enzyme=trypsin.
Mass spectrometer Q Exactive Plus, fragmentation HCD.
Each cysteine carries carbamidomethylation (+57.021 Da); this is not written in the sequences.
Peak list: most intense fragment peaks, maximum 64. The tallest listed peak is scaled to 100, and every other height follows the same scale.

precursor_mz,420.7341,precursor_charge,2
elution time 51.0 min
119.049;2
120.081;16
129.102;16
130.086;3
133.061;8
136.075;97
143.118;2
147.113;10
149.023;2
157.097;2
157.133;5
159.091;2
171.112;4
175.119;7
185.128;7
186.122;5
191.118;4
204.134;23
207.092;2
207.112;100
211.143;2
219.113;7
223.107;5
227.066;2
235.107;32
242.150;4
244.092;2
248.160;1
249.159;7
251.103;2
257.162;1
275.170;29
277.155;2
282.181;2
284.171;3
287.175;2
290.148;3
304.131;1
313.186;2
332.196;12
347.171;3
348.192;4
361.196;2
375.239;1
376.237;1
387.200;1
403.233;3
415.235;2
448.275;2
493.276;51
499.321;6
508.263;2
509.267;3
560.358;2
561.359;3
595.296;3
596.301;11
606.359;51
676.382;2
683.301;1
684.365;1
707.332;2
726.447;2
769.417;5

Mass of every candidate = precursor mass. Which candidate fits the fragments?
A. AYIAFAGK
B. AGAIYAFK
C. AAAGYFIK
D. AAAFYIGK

A, sequence AYIAFAGK. Per candidate, the matched b and y ions number 8 for A, 3 for B, 2 for C and 3 for D.

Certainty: almost certain
Peak identities:
120.081 → immonium F
129.102 → y1-H2O
130.086 → y1-NH3
136.075 → immonium Y
147.113 → y1
157.133 → int. IA-CO
185.128 → int. IA
186.122 → y2-H2O
191.118 → int. AF-CO
204.134 → y2
207.112 → a2
219.113 → int. AF
235.107 → b2
249.159 → int. YI-CO
257.162 → y3-H2O
275.170 → y3
277.155 → int. YI
290.148 → int. AFA
332.196 → int. IAF
347.171 → int. AFAG
348.192 → b3
403.233 → int. IAFA
493.276 → y5
606.359 → y6
769.417 → y7